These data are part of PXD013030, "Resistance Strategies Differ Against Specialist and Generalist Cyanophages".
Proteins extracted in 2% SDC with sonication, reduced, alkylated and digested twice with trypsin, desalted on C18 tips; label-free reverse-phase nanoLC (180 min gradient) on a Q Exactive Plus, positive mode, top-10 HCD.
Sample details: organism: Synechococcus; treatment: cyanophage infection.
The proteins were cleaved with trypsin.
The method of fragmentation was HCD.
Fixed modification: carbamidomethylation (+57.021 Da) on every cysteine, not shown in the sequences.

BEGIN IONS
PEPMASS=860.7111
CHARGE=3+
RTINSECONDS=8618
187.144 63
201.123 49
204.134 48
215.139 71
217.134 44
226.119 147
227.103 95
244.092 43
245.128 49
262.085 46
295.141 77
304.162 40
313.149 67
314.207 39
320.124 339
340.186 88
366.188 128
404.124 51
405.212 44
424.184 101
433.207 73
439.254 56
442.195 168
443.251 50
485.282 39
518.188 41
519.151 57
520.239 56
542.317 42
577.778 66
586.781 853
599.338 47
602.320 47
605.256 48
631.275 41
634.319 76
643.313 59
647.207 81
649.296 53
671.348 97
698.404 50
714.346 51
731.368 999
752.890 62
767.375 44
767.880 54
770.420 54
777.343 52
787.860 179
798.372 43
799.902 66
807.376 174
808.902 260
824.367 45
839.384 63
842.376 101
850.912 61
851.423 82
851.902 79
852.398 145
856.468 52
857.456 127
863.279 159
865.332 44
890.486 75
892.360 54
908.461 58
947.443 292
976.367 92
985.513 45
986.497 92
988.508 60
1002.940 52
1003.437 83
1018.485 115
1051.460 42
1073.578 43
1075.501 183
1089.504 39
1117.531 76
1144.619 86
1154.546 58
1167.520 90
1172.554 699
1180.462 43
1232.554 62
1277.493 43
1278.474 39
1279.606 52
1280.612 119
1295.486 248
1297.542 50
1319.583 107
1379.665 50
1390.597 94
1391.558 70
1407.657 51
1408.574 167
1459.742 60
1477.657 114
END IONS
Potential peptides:
1. DGFISEQDCQDLPGASEPSSGVER | 0.99
Modifications: only the fixed ones
Formula: C105H162N30O44S
Calculated monoisotopic mass: 2579.1082 Da
Share of listed intensity explained: 52%
Order taken from the database: D1-F3, E6-Q7, C9-Q10, S16-E17, S19-V22, E23-R24
Peaks accounted for: internal IS 201.123, internal PGA 226.119, internal EP 227.103, internal QD 244.092, y2 304.162, internal PGAS 313.149, b3 320.124, y7^2 366.188, internal QDC 404.124, a4 405.212, b4 433.207, internal PGASE 442.195, internal DCQD 519.151, b5 520.239, y12-H2O^2 577.778, y12^2 586.781, b6-H2O 631.275, y6 634.319, y7-NH3 714.346, y7 731.368, b7 777.343, b8 892.360, y9 947.443, y10 1018.485, y11 1075.501, y12-H2O 1154.546, y12 1172.554, b10 1180.462, b11-NH3 1278.474, b11 1295.486, b12-NH3 1391.558, b12 1408.574